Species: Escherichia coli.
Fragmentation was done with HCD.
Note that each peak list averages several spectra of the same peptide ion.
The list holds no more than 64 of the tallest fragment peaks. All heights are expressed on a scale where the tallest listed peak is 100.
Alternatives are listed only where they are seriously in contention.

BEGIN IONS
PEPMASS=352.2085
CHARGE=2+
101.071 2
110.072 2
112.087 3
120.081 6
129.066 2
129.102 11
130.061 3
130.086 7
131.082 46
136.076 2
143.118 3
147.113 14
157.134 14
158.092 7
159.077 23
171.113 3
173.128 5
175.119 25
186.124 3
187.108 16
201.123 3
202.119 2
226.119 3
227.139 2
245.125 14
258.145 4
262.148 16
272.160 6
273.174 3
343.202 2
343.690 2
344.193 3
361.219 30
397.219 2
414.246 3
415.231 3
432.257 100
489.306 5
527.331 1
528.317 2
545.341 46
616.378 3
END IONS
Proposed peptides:
- SAIAVSR (secure, 99%)
Chemical formula: C29H54N10O10
Calculated monoisotopic mass: 702.4024 Da
Share of listed intensity explained: 79%
Cleavages seen: 6 of 6
Protein: Multiphosphoryl transfer protein (fruB, P69811)
Residues: 213-219
Taxon: Escherichia coli
Order not shown by the fragments: none
Marked peaks: 112.087: imm(R-NH3), 131.082: a2, 143.118: AV-CO internal, 158.092: y1-NH3, 159.077: b2, 171.113: AV internal, 175.119: y1, 187.108: VS internal, 245.125: y2-NH3, 258.145: AVS internal, 262.148: y2, 272.160: b3, 273.174: y5²⁺, 344.193: y3-NH3, 361.219: y3, 414.246: y4-H2O, 415.231: y4-NH3, 432.257: y4, 527.331: y5-H2O, 528.317: y5-NH3, 545.341: y5, 616.378: y6